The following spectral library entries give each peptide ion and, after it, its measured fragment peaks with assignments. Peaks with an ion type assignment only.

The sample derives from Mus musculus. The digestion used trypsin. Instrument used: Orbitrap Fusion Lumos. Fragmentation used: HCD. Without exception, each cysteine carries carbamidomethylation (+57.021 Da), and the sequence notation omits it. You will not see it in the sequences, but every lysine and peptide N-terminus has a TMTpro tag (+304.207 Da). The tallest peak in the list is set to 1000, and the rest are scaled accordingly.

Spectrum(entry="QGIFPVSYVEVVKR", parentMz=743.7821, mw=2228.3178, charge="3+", ms2=[
    (120.0810, 382, "immonium F"),
    (136.0759, 271, "immonium Y"),
    (175.1191, 386, "y1"),
    (305.2149, 820, "whole tag"),
    (403.2837, 180, "y4++"),
    (433.2737, 510, "b1"),
    (490.2955, 531, "b2"),
    (575.3862, 333, "a3"),
    (603.3798, 909, "b3"),
    (740.4471, 238, "y10++"),
    (740.9486, 284, "y10++ isotope"),
    (750.4489, 1000, "b4"),
    (813.9836, 234, "y11++"),
    (934.6010, 231, "y5"),
    (1196.7446, 171, "y7"),
    (1283.7648, 326, "y8"),
    (1479.8877, 781, "y10"),
    (1480.8905, 895, "y10 isotope"),
    (1626.9580, 313, "y11"),
    (1627.9630, 403, "y11 isotope")
])
Confidence: 99%

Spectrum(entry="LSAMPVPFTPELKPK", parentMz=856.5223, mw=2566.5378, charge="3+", ms2=[
    (104.0526, 63, "immonium M"),
    (120.0805, 48, "immonium F"),
    (169.1331, 67, "int. PV-CO"),
    (197.1284, 40, "int. PV"),
    (217.1336, 129, "int. PF-CO"),
    (227.1025, 41, "int. PE"),
    (245.1287, 103, "int. PF"),
    (305.2144, 249, "whole tag"),
    (328.1665, 65, "int. MPV"),
    (346.1767, 166, "int. PFT"),
    (390.3033, 101, "a1"),
    (418.2986, 347, "b1"),
    (451.3208, 212, "y1"),
    (505.3299, 157, "b2"),
    (530.3633, 81, "y2-H2O"),
    (547.3800, 99, "y4++"),
    (548.3734, 902, "y2"),
    (558.3584, 76, "b3-H2O"),
    (576.3683, 575, "b3"),
    (660.4315, 296, "y6++"),
    (679.4135, 164, "a4"),
    (707.4091, 1000, "b4"),
    (710.9550, 81, "y7++"),
    (772.4913, 189, "int. PELK"),
    (804.4604, 96, "b5"),
    (833.0168, 173, "y9++"),
    (873.5391, 63, "y10-H2O++"),
    (875.5327, 118, "a6"),
    (903.5300, 542, "b6"),
    (980.6752, 76, "y3"),
    (1010.5934, 36, "b13++"),
    (1093.7600, 73, "y4"),
    (1147.6536, 37, "b8"),
    (1319.8547, 219, "y6"),
    (1665.0342, 55, "y9")
])
Confidence: 99%

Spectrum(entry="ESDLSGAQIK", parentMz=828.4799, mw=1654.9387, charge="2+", ms2=[
    (216.0972, 105, "int. SGA"),
    (305.2145, 284, "whole tag"),
    (406.2627, 117, "a1"),
    (434.2574, 478, "b1"),
    (451.3200, 1000, "y1"),
    (564.4042, 361, "y2"),
    (636.3171, 638, "b3"),
    (692.4680, 104, "y3"),
    (749.3994, 222, "b4"),
    (819.9724, 186, "p-NH3++"),
    (820.5237, 142, "y5"),
    (836.4315, 168, "b5"),
    (893.4511, 144, "b6"),
    (894.4585, 151, "b6 isotope"),
    (907.5565, 158, "y6"),
    (964.4930, 219, "b7"),
    (1020.6407, 178, "y7"),
    (1021.6465, 193, "y7 isotope"),
    (1092.5482, 365, "b8"),
    (1222.6865, 99, "y9")
])
Confidence: 99%

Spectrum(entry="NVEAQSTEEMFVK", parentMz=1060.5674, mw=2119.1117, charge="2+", ms2=[
    (305.2150, 209, "whole tag"),
    (391.2621, 121, "a1"),
    (419.2580, 875, "b1"),
    (451.3206, 1000, "y1"),
    (490.3317, 218, "a2"),
    (518.3256, 414, "b2"),
    (550.3889, 366, "y2"),
    (619.3748, 167, "a3"),
    (647.3682, 822, "b3"),
    (697.4576, 438, "y3"),
    (718.4067, 583, "b4"),
    (818.4706, 126, "a5"),
    (828.4983, 202, "y4"),
    (846.4647, 564, "b5"),
    (915.4852, 97, "b6-H2O"),
    (933.4992, 135, "b6"),
    (957.5447, 91, "y5"),
    (1016.5411, 103, "b7-H2O"),
    (1034.5503, 85, "b7"),
    (1163.5873, 108, "b8"),
    (1274.6550, 230, "y8"),
    (1292.6375, 415, "b9"),
    (1423.6656, 179, "b10"),
    (1570.7415, 142, "b11"),
    (1669.8218, 80, "b12")
])
Confidence: 99%

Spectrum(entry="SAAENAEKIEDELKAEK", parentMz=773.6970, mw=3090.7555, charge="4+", ms2=[
    (305.2149, 671, "whole tag"),
    (392.2473, 227, "b1"),
    (451.3205, 1000, "y1"),
    (463.2830, 234, "b2"),
    (534.3194, 239, "b3"),
    (580.3636, 382, "y2"),
    (651.4001, 627, "y3"),
    (663.3635, 266, "b4"),
    (663.4203, 202, "y6++"),
    (663.9222, 272, "y6++ isotope"),
    (705.3986, 350, "b8++"),
    (705.8995, 382, "b8++ isotope"),
    (769.4460, 152, "p-NH3++++"),
    (769.6954, 147, "p-NH3++++ isotope"),
    (777.4081, 251, "b5"),
    (785.4543, 203, "y8++"),
    (841.9963, 174, "y9++"),
    (848.4408, 230, "b6"),
    (883.9718, 210, "b11++"),
    (884.4766, 412, "b11++ isotope"),
    (948.4995, 144, "b12++"),
    (977.4871, 341, "b7")
])
Confidence: 99%

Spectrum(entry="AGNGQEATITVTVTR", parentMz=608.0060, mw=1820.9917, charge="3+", ms2=[
    (101.0711, 60, "immonium Q"),
    (102.0551, 123, "immonium E"),
    (172.0719, 126, "int. GN"),
    (173.0922, 50, "int. AT"),
    (173.1288, 85, "int. TV-CO"),
    (175.1192, 188, "y1"),
    (186.0875, 90, "int. GQ"),
    (187.1443, 151, "int. TI-CO"),
    (201.1236, 85, "int. TV"),
    (215.1393, 73, "int. TI"),
    (229.0935, 131, "int. GNG"),
    (258.1085, 49, "int. QE"),
    (259.1404, 136, "y2-NH3"),
    (276.1671, 75, "y2"),
    (305.2150, 67, "whole tag"),
    (348.2572, 53, "a1"),
    (375.2344, 100, "y3"),
    (376.2523, 532, "b1"),
    (433.2737, 401, "b2"),
    (476.2836, 288, "y4"),
    (519.3233, 46, "a3"),
    (547.3170, 420, "b3"),
    (575.3522, 351, "y5"),
    (586.3283, 78, "b4-H2O"),
    (604.3386, 432, "b4"),
    (676.4001, 1000, "y6"),
    (704.4021, 71, "a5"),
    (715.3715, 114, "b5-NH3"),
    (732.3976, 427, "b5"),
    (789.4847, 357, "y7"),
    (844.4143, 63, "b6-NH3"),
    (861.4404, 197, "b6"),
    (890.5324, 449, "y8"),
    (932.4784, 81, "b7"),
    (943.5583, 80, "y9-H2O"),
    (961.5693, 269, "y9"),
    (1015.5148, 135, "b8-H2O"),
    (1072.6019, 72, "y10-H2O"),
    (1090.6130, 145, "y10")
])
Confidence: 99%